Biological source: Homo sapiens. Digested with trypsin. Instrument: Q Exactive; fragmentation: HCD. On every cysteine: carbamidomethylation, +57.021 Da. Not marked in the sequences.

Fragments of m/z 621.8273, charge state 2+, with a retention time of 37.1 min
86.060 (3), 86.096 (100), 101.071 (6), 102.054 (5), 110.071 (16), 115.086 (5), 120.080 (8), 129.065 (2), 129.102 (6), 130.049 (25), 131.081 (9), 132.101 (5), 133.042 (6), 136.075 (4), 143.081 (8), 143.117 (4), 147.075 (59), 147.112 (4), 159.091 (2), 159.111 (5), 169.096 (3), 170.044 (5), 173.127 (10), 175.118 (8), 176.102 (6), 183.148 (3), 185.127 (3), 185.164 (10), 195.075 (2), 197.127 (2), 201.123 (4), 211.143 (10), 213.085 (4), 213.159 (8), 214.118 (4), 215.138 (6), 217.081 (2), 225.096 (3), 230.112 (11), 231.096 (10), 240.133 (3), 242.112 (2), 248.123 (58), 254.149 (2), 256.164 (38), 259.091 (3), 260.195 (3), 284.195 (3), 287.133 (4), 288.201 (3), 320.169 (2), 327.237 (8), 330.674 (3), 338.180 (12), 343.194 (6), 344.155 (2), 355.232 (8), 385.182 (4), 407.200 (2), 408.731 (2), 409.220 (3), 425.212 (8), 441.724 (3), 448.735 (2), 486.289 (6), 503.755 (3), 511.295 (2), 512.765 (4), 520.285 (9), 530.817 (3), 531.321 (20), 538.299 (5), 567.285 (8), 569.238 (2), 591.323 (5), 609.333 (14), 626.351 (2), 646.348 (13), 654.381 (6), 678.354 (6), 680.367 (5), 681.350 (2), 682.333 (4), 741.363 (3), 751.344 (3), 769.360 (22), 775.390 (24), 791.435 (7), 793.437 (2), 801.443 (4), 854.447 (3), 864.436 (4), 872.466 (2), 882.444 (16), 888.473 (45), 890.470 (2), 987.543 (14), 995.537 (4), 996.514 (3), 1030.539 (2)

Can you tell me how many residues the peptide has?
Number of residues: 11.

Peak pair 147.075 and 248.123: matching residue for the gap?
It works out to 101.048, which fits threonine (T) (residue mass 101.048).

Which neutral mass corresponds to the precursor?
1241.640 Da, found by subtracting 1.00728 from the m/z and multiplying the difference by 2.

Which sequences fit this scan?
TVHSLACLLTQ
Match confidence: very strong

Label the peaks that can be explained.
86.10	L/I immonium
147.08	y1
248.12	y2
130.05	y1-NH3
769.36	b7
882.44	b8
110.07	H immonium
609.33	b6
338.18	b3
230.11	y2-H2O
173.13	a2
231.10	y2-NH3
520.29	b5-H2O
425.21	b4
343.19	y3-H2O
133.04	C(cam) immonium
101.07	Q immonium
215.14	internal LT
538.30	b5
591.32	b6-H2O
864.44	b8-H2O
995.54	b9
512.77	y9-H2O++
201.12	b2
385.18	b7++
225.10	internal HS
409.22	internal HSLA
741.36	a7
751.34	b7-H2O
185.13	internal LA
441.72	b8++
854.45	a8
320.17	b3-H2O
129.07	y1-H2O
407.20	b4-H2O
197.13	internal LT-H2O

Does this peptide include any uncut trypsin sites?
None were missed.